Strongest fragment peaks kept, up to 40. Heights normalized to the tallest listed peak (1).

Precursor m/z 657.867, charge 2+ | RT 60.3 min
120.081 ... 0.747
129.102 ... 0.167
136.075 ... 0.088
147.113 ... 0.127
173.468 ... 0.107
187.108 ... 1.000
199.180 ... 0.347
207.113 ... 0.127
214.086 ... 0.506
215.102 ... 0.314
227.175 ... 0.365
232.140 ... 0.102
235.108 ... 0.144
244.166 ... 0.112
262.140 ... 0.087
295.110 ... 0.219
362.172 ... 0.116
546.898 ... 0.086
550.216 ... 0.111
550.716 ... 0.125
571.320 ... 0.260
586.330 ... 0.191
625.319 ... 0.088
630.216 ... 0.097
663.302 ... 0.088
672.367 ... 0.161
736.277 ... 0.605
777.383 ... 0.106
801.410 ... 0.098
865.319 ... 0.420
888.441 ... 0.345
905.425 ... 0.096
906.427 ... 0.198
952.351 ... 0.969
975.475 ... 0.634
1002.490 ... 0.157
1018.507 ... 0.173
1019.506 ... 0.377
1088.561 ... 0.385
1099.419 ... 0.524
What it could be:
1. LLLSSETPIEGR (confidence 99%)
Bond coverage: 7 of 11
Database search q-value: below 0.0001
Precursor neutral mass: 1313.719 Da
Annotation: {"a2": 199.180, "b2": 227.175, "y2": 232.140, "y5": 571.320, "y6": 672.367, "y7": 801.410, "y8": 888.441, "y9": 975.475, "y10": 1088.561}

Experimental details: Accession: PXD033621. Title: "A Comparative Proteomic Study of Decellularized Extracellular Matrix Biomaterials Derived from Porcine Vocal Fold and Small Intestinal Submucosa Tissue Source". The sample was sourced from Sus scrofa. Experimental condition: material: vocal fold; treatment: native (not decellularized). Protein digestion was performed with trypsin. Spectra were acquired on Orbitrap Fusion.